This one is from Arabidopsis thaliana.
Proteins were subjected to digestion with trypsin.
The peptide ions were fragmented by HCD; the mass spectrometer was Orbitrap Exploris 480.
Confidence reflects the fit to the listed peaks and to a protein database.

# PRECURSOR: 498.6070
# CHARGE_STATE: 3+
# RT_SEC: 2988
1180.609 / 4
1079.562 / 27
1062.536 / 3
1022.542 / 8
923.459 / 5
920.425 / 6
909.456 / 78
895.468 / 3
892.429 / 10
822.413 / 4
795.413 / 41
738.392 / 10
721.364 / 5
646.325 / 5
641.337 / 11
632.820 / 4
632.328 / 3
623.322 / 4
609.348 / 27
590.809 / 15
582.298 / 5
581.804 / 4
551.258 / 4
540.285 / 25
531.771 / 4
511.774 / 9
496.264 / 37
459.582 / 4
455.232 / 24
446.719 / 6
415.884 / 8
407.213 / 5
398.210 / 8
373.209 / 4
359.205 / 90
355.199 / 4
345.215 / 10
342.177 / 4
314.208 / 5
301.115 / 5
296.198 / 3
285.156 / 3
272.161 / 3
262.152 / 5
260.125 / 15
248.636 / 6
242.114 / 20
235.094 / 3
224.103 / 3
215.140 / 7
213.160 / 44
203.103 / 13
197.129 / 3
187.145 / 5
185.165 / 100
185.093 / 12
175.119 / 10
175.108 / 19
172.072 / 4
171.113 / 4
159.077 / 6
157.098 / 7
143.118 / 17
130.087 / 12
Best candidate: VLTTGINGELHPSR
Match confidence: secure, 99%
Modifications: none | Elemental formula: C64H108N20O21 | Monoisotopic mass: 1492.7998 Da | Intensity explained: 91% | Backbone bonds with an ion: 12 of 13 | Precursor neutral mass: 1492.799 Da
Fragment annotation: internal GI-CO = 143.12; internal PS-CO = 157.10; internal TG = 159.08; internal GI = 171.11; internal NG = 172.07; internal TT-CO = 175.11; y1 = 175.12; internal PS = 185.09; a2 = 185.17; internal LT-CO = 187.15; internal LT-H2O = 197.13; internal TT = 203.10; b2 = 213.16; internal LT = 215.14; internal TTG-H2O = 242.11; y4^2+ = 248.64; internal TTG = 260.13; y2 = 262.15; internal TGI = 272.16; internal GIN = 285.16; b3-H2O = 296.20; internal NGE = 301.12; b3 = 314.21; y3-NH3 = 342.18; y3 = 359.21; internal LTTG = 373.21; y7^2+ = 398.21; y8-NH3^2+ = 446.72; y8^2+ = 455.23; y4 = 496.26; y9^2+ = 511.77; y10-NH3^2+ = 531.77; y10^2+ = 540.29; y11-H2O^2+ = 581.80; y11-NH3^2+ = 582.30; y11^2+ = 590.81; y5 = 609.35; y12-H2O^2+ = 632.33; y12-NH3^2+ = 632.82; y12^2+ = 641.34; y6-NH3 = 721.36; y6 = 738.39; y7 = 795.41; y8-NH3 = 892.43; y8 = 909.46; y9 = 1022.54; y10-NH3 = 1062.54; y10 = 1079.56; y11 = 1180.61